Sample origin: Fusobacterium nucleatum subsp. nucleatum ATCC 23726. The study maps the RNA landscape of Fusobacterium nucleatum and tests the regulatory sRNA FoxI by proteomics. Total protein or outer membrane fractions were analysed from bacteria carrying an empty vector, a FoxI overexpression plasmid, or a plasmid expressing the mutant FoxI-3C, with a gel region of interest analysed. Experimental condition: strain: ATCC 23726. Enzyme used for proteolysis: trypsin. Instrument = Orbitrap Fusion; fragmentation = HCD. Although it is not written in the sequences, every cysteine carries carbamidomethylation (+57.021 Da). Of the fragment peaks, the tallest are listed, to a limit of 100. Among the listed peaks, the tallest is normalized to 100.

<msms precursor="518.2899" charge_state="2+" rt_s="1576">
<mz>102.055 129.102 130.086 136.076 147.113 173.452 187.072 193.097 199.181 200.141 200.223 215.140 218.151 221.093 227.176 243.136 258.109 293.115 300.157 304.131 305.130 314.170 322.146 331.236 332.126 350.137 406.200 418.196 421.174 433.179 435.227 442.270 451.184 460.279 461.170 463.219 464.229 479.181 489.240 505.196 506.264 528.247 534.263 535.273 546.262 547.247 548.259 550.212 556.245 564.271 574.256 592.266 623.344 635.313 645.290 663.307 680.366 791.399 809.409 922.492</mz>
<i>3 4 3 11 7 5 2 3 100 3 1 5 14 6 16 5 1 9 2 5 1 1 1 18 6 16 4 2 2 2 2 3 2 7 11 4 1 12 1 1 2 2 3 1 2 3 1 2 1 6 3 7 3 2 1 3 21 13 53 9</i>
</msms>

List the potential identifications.
#1 LIEGYELAK (almost certain)

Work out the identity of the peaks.
199.18	a2
809.41	y7
680.37	y6
331.24	y3
350.14	internal-EGY
227.18	b2
218.15	y2
791.40	y7-H2O
479.18	internal-EGYE
136.08	immonium Y
293.12	internal-YE
922.49	y8
147.11	y1
460.28	y4
221.09	internal-GY
332.13	internal-EGY-H2O
243.14	internal-IE
215.14	internal-IE-CO
129.10	y1-H2O
463.22	internal-IEGY
406.20	internal-YEL
442.27	y4-H2O
623.34	y5
193.10	internal-GY-CO
200.14	y2-H2O
102.06	immonium E
130.09	y1-NH3
187.07	internal-EG
300.16	internal-IEG

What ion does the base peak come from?
The peak at m/z 199.181 is the ion a2, which here means the first 2 residues (LI), charge 1+, minus CO.